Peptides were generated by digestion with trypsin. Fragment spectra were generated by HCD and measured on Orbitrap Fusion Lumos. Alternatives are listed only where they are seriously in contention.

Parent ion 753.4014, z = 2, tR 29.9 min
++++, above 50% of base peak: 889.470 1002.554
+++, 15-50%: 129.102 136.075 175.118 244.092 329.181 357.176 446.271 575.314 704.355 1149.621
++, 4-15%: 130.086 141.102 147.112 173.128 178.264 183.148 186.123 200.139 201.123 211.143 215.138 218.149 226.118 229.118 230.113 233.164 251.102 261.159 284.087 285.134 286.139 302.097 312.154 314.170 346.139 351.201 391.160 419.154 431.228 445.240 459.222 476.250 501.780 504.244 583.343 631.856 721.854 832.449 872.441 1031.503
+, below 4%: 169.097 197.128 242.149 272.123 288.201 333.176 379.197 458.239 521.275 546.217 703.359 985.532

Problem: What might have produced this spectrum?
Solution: AGDLFIGKEEASLR
Conf.: almost certain

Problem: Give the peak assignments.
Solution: int SL-CO (173.128), y1 (175.118), int GK (186.123), int SL (201.123), int DL (229.118), int LF-CO (233.164), b3 (244.092), int LF (261.159), int GDL (286.139), y2 (288.201), a4 (329.181), b4 (357.176), y8^2 (445.240), y4 (446.271), a5 (476.250), y9^2 (501.780), b5 (504.244), y5 (575.314), y11^2 (631.856), y6 (704.355), y7 (832.449), y8-NH3 (872.441), y8 (889.470), y9-NH3 (985.532), y9 (1002.554), y10 (1149.621)

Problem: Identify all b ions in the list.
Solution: b3, b4 and b5.

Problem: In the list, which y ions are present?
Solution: y1, y2, y4, y5, y6, y7, y8, y9, y10 and y11.

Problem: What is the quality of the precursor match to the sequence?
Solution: The expected m/z is 753.4016, making the error -0.2 ppm.